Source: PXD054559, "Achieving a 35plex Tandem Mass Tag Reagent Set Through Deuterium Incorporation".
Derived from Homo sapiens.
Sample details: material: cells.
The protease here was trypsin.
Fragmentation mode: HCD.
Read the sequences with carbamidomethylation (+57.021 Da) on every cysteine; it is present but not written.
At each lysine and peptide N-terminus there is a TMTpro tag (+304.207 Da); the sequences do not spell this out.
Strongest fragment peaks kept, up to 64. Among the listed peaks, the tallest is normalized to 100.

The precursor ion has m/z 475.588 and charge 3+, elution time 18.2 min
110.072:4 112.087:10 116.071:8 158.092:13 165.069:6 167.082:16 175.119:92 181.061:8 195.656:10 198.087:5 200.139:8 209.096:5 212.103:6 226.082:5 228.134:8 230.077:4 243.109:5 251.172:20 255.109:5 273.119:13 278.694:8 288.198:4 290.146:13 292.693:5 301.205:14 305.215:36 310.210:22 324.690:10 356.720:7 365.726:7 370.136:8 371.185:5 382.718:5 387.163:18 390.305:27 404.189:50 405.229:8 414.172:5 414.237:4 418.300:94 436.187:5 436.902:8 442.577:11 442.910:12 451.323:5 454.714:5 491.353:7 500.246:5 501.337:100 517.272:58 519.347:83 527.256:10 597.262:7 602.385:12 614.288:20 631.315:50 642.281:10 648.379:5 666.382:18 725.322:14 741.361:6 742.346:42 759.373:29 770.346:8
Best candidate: LTM[+15.9949]QNLNDR (60%); or ITM[+15.9949]QNLNDR (35%)
Leucine and isoleucine cannot be told apart here.
Assignments under the best match:
Imm-R-NH3 112.087
y1-NH3 158.092
y1 175.119
NL-CO internal 200.139
NL internal 228.134
ND internal 230.077
QN internal 243.109
y2-NH3 273.119
y2 290.146
cleaved tag 305.215
y6-H2O++ 371.185
y3-NH3 387.163
a1 390.305
y3 404.189
b1 418.300
a2 491.353
y4-NH3 500.246
b2-H2O 501.337
y4 517.272
b2 519.347
b3-CH4SO 602.385
y5-NH3 614.288
y5 631.315
b3 666.382
y6-H2O 741.361
y6-NH3 742.346
y6 759.373